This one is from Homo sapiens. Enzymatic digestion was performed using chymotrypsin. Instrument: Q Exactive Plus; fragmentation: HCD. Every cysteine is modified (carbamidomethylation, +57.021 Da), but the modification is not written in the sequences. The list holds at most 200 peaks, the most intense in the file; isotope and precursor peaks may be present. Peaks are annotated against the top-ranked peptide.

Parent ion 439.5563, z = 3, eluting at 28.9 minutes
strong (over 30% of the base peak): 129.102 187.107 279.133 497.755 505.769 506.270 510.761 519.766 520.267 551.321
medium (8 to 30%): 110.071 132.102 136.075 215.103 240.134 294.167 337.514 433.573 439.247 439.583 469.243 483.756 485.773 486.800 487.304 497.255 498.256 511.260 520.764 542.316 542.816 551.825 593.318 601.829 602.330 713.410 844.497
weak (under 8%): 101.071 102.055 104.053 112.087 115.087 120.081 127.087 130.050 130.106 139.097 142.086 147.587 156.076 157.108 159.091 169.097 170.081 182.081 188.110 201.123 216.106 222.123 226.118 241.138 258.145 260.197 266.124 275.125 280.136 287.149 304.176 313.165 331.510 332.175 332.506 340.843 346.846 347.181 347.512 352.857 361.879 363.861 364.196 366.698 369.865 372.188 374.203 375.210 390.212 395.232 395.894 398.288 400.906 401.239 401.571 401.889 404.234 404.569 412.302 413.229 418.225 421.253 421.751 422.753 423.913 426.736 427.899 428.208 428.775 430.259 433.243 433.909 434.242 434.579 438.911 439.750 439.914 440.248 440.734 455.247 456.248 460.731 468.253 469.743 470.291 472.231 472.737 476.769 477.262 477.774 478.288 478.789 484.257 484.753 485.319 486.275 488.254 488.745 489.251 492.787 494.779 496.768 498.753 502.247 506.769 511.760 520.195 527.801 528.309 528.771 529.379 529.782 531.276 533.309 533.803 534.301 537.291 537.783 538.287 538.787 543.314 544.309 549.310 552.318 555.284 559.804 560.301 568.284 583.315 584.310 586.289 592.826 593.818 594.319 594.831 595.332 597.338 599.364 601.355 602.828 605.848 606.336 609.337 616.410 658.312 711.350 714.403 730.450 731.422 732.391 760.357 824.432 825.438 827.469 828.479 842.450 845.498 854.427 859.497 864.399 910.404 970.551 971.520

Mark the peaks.
182.081	y1
279.133	y2
910.404	y8
294.167	b2
147.587	b2^2+
478.288	b4
593.318	b5
375.210	b6^2+
469.243	b8^2+
519.766	b9^2+
732.391	b6-NH3
366.698	b6-NH3^2+
460.731	b8-NH3^2+
510.761	b9-H2O^2+
104.053	immonium M
110.071	immonium H
112.087	immonium R-NH3
136.075	immonium Y
280.136	y2 iso1
469.743	b8^2+ iso1
511.260	b9-H2O^2+ iso1
511.760	b9-H2O^2+ iso2
520.267	b9^2+ iso1
520.764	b9^2+ iso2
594.319	b5 iso1

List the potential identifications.
1. RHLADRMGTPY: high